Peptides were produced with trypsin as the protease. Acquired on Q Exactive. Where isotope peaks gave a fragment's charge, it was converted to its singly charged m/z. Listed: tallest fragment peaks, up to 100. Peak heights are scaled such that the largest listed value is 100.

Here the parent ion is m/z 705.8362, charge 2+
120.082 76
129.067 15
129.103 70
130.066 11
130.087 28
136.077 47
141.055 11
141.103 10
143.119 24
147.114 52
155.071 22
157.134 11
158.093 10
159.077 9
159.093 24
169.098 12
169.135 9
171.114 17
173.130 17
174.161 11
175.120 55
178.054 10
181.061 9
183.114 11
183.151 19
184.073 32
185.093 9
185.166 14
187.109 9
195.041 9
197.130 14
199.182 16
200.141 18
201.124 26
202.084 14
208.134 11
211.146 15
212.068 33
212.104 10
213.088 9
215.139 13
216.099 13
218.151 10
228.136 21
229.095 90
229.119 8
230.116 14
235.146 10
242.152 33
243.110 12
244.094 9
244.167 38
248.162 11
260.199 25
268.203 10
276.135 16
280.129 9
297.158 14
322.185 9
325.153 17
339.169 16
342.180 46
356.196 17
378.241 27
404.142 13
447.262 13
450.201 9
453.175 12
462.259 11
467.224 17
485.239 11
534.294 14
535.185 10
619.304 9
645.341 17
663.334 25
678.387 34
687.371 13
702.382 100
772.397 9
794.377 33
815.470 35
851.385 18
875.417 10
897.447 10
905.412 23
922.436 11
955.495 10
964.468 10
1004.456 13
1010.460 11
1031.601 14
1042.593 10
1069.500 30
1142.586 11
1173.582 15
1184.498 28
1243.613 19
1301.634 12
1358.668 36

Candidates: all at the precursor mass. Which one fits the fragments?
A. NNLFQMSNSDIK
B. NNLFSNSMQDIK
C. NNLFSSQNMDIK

A fits best. Matched b and y ions by option: 9 for A, 6 for B and 7 for C.

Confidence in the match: 99%
Explained peaks: {"147.114": "y1+", "260.199": "y2+", "462.259": "y4+", "663.334": "y6+", "794.377": "y7+", "922.436": "y8+", "1069.500": "y9+", "229.095": "b2+", "342.180": "b3+", "129.103": "y1-H2O+", "130.087": "y1-NH3+", "905.412": "y8-NH3+", "212.068": "b2-NH3+", "325.153": "b3-NH3+", "404.142": "internal-SNSD", "120.082": "imm F"}